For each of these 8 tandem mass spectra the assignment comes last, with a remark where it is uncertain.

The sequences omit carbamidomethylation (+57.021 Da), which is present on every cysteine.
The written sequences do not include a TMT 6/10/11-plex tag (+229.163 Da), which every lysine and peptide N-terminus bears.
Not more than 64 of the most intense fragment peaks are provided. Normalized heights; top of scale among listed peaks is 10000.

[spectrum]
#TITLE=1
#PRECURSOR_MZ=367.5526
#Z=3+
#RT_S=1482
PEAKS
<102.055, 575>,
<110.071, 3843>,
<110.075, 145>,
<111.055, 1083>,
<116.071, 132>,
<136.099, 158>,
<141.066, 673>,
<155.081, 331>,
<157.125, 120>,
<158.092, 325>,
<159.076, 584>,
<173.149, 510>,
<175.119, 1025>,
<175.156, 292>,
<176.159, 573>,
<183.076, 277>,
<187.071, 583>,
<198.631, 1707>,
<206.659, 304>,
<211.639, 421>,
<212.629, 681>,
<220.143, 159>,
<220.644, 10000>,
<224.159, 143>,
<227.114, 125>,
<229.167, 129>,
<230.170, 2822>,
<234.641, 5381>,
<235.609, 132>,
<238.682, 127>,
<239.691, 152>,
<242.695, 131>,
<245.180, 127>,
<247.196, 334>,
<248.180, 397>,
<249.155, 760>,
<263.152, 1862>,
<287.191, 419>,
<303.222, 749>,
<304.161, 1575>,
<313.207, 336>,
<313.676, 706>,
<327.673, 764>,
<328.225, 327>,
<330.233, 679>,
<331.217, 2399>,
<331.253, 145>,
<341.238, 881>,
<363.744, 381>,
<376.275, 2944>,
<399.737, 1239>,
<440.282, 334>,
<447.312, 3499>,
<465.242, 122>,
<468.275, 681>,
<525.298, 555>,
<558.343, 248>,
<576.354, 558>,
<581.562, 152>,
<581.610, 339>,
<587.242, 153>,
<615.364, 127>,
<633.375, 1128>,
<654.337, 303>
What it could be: unidentified

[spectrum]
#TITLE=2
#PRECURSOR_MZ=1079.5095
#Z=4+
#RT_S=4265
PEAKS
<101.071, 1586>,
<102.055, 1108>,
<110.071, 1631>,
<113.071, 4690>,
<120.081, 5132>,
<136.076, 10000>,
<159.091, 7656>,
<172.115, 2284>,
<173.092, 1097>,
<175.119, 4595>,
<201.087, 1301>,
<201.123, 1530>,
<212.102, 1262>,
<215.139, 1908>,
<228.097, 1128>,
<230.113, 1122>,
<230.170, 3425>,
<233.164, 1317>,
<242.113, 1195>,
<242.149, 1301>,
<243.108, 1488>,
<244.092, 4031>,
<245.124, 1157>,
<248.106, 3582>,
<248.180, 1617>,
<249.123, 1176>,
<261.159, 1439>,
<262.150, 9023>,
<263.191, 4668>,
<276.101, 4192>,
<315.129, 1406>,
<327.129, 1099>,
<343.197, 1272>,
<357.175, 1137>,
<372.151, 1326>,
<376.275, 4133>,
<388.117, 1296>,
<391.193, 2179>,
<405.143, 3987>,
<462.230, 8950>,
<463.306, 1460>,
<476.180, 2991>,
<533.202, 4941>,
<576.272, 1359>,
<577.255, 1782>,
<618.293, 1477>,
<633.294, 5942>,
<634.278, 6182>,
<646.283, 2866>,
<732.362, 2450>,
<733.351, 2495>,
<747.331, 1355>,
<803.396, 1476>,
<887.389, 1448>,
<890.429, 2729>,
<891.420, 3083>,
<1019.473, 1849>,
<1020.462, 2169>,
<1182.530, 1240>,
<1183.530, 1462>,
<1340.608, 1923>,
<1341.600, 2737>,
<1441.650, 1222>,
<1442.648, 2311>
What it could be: no peptide assigned

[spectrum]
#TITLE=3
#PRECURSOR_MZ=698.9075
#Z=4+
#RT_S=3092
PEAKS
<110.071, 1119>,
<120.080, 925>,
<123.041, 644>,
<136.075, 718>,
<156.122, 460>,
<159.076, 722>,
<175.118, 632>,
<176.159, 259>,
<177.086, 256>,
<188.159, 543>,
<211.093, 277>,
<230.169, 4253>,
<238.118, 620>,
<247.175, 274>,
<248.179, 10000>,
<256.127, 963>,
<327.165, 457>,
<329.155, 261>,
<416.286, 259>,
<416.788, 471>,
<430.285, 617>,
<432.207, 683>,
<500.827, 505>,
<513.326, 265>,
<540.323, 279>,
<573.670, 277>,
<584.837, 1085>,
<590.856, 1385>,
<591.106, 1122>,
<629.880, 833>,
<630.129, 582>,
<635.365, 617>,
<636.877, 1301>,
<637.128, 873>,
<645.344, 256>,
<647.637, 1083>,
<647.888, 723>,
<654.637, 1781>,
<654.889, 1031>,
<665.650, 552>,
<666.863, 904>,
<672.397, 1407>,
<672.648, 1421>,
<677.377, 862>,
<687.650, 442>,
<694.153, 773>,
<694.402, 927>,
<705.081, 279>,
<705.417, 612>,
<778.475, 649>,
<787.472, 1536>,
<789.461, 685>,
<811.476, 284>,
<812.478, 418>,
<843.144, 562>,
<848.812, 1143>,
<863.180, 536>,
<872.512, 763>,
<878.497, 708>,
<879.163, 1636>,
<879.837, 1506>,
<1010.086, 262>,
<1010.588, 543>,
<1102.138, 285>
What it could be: no peptide assigned

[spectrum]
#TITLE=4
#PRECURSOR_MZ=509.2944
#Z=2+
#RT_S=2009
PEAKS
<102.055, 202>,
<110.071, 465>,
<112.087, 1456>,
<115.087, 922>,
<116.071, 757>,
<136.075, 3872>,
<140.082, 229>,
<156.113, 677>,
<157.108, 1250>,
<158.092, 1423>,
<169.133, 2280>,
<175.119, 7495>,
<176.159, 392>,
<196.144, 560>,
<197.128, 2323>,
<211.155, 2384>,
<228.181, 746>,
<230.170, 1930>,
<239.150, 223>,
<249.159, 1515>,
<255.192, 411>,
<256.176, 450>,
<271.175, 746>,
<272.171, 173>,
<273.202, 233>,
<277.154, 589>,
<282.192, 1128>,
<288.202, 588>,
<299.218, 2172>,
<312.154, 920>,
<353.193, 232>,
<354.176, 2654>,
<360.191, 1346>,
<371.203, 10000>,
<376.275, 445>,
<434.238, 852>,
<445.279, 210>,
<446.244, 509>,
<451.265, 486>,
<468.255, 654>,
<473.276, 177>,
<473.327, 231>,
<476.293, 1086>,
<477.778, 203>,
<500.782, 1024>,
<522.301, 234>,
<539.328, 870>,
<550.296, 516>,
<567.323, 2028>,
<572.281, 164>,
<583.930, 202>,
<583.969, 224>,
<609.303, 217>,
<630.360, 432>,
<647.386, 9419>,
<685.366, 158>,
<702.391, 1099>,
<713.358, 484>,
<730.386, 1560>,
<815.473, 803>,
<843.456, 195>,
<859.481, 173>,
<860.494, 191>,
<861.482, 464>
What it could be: unknown

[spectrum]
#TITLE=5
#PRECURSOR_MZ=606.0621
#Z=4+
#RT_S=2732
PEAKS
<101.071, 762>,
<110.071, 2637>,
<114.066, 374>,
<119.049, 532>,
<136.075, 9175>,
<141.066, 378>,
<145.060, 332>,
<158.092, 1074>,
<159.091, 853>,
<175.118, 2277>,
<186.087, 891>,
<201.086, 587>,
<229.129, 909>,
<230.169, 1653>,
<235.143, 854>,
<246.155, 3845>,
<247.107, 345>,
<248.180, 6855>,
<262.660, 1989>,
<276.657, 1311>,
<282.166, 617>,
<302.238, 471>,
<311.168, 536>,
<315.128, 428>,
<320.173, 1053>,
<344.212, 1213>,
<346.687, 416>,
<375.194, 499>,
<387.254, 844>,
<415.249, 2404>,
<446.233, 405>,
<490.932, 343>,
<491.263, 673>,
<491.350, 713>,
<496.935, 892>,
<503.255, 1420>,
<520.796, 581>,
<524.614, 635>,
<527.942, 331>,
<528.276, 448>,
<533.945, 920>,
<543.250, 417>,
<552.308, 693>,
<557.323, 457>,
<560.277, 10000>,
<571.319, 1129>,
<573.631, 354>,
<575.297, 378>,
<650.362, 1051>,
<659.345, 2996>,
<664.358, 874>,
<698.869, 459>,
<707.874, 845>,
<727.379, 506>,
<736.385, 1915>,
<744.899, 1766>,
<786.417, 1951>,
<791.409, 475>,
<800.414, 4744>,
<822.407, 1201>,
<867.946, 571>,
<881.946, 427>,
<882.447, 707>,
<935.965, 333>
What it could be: no reliable match

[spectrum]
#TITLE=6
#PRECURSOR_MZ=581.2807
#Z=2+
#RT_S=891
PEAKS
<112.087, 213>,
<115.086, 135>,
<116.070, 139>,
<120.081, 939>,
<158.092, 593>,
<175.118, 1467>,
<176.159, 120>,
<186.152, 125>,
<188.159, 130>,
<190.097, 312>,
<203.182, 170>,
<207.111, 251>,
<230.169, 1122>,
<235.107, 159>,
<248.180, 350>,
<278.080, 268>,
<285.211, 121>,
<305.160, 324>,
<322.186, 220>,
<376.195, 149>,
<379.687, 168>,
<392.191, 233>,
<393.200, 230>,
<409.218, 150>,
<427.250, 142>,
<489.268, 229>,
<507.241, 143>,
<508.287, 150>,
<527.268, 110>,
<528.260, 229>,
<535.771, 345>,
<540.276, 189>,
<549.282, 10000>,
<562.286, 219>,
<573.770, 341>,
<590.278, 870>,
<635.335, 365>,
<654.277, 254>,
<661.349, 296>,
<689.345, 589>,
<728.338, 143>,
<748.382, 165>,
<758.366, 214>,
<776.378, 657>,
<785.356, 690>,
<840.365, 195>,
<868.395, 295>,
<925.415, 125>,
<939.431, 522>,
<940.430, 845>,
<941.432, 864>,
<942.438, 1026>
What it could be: unknown

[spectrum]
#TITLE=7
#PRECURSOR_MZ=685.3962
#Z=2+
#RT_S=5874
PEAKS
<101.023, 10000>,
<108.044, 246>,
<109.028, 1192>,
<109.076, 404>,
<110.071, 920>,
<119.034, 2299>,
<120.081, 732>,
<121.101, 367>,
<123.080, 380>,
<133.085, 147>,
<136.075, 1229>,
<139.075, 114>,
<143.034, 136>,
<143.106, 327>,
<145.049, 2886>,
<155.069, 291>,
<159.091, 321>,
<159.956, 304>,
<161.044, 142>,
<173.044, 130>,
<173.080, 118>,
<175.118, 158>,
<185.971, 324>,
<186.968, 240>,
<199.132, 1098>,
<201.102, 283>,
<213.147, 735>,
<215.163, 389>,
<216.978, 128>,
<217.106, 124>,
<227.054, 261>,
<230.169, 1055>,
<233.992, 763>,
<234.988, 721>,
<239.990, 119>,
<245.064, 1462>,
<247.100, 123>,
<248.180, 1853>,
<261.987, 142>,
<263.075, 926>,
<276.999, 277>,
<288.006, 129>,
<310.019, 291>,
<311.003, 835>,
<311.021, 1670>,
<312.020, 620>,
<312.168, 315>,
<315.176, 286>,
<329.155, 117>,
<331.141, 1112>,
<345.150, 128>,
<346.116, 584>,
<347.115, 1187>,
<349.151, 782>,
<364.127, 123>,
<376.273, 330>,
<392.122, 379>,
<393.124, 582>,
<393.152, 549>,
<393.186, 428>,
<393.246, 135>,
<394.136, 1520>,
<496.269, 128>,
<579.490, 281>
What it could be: none found

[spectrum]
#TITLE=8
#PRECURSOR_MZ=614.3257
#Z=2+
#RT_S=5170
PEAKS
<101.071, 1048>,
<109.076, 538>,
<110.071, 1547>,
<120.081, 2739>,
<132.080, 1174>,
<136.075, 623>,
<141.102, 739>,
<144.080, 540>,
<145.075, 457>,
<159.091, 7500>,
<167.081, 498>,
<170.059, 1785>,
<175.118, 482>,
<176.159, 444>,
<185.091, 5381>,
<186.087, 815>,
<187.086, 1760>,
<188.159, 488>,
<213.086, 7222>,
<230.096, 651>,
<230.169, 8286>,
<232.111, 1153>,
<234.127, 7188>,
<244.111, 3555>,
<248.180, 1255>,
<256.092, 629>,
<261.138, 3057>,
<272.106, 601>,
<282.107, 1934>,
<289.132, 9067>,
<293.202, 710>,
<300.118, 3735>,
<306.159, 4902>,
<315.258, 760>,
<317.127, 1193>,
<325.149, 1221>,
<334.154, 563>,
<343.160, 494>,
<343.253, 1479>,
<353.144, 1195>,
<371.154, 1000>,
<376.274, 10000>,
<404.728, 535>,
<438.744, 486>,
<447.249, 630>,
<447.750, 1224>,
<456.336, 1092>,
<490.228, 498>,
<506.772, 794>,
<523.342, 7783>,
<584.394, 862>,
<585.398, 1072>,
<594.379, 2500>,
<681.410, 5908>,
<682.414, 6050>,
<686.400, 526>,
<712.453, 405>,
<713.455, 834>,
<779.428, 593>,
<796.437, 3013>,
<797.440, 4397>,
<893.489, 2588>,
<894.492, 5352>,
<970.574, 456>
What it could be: unidentified

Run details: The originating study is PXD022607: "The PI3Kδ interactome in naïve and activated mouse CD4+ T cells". Species sampled: Mus musculus. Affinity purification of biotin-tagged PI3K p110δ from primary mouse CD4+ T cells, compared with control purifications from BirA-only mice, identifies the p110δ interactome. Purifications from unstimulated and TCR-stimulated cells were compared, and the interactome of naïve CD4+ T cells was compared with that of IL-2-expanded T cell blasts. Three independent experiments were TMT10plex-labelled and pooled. Sample details: material: CD4+ T cell blasts; extract: streptavidin affinity purification; mixed: p110δ-AviTag vs control pull-down, unstimulated vs TCR-stimulated. The proteins had been digested by trypsin. Peptides were fragmented with HCD and the spectra were recorded on Q Exactive Plus.